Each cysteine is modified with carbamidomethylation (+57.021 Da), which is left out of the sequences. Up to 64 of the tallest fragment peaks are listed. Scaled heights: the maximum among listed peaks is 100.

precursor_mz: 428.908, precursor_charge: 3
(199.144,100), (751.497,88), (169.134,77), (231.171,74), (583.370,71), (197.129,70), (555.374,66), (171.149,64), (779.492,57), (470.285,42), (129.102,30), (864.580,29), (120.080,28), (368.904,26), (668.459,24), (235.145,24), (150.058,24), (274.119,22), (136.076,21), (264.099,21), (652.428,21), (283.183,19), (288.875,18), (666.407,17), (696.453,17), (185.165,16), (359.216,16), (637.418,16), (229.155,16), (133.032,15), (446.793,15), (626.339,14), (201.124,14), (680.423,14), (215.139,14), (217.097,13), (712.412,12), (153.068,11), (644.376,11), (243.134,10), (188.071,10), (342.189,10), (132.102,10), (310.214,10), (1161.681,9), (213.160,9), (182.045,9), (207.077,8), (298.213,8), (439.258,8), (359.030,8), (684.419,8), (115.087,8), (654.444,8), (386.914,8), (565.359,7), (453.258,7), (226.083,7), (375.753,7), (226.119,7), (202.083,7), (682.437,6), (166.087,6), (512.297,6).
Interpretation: RGQKIPVIENM 0.99
Modifications: none
Elemental formula: C55H97N17O16S
Monoisotopic mass: 1283.7020 Da
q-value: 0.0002
Protein: Probable U2 small nuclear ribonucleoprotein A' (mog-2, Q9BLB6)
Species: Caenorhabditis elegans
Measured neutral mass: 1283.702 Da
Stretches of unproven order: R1-Q3
Fragment matches: 751.497 -> a7+, 583.370 -> b5+, 555.374 -> a5+, 779.492 -> b7+, 470.285 -> b4+, 150.058 -> y1+, 264.099 -> y2+, 652.428 -> a6+, 283.183 -> b5-H2O++, 446.793 -> b8++, 680.423 -> b6+, 342.189 -> b3+, 565.359 -> b5-H2O+, 453.258 -> b4-NH3+

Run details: Origin (species): Caenorhabditis elegans. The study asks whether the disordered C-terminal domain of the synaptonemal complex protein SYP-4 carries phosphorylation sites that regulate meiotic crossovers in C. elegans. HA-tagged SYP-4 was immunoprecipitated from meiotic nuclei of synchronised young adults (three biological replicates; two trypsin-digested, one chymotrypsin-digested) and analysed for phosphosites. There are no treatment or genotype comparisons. Experimental condition: strain: syp-4::ha(ie29); gfp::cosa-1(meIs8); genotype: HA-tagged SYP-4, GFP-tagged COSA-1; material: meiotic nuclei from germline; time: young adult (48 hours after L1); medium: peptone-enriched nematode growth medium with E. coli OP50; treatment: bait: anti-HA antibody (SYP-4::HA); extract: anti-HA immunoprecipitation, in-gel digestion. The sample was digested using chymotrypsin.